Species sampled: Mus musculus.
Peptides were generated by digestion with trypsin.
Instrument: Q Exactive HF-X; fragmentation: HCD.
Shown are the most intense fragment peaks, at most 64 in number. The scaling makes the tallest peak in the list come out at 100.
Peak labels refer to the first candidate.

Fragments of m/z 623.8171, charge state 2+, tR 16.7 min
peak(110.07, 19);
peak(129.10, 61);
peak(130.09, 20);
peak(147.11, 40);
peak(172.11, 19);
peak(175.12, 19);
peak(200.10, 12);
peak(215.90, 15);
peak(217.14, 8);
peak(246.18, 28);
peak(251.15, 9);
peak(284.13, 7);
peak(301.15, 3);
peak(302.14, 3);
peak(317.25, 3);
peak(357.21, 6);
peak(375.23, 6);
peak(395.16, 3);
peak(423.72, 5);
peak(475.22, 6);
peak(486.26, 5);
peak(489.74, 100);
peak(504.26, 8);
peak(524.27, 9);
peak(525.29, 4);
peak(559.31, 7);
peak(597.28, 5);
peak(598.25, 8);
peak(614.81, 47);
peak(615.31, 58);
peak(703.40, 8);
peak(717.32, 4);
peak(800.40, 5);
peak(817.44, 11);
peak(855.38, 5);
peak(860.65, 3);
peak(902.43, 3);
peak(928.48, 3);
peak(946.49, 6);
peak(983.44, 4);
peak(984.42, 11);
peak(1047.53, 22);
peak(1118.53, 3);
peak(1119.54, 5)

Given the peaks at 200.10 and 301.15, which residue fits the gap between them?
The gap equals 101.05 and corresponds to threonine (T), which has a residue mass of 101.05.

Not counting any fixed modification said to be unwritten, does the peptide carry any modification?
No, nothing to report.

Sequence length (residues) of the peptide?
The peptide has 11 residues.

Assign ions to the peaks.
129.10 -> y1-H2O; 615.31 -> p-NH3²⁺; 614.81 -> p-H2O²⁺; 147.11 -> y1; 246.18 -> y2; 1047.53 -> y9; 130.09 -> y1-NH3; 172.11 -> a2; 200.10 -> b2; 984.42 -> b9-NH3; 817.44 -> y7; 524.27 -> y9²⁺; 598.25 -> b6-NH3; 703.40 -> y6; 504.26 -> y4; 284.13 -> b3-NH3; 946.49 -> y8; 375.23 -> y3; 357.21 -> y3-H2O; 486.26 -> y4-H2O; 855.38 -> b8-NH3; 983.44 -> b9-H2O; 928.48 -> y8-H2O; 301.15 -> b3; 302.14 -> int. ATE

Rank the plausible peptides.
QATENAKEEVK - 0.99

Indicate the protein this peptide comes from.
Elongation factor 1-gamma (Eef1g, Q9D8N0), residues 126 to 136.

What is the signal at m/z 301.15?
At m/z 301.15: b3, corresponding to the first 3 residues (QAT), charge 1+.

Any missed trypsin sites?
Yes; the enzyme missed 1, after K7.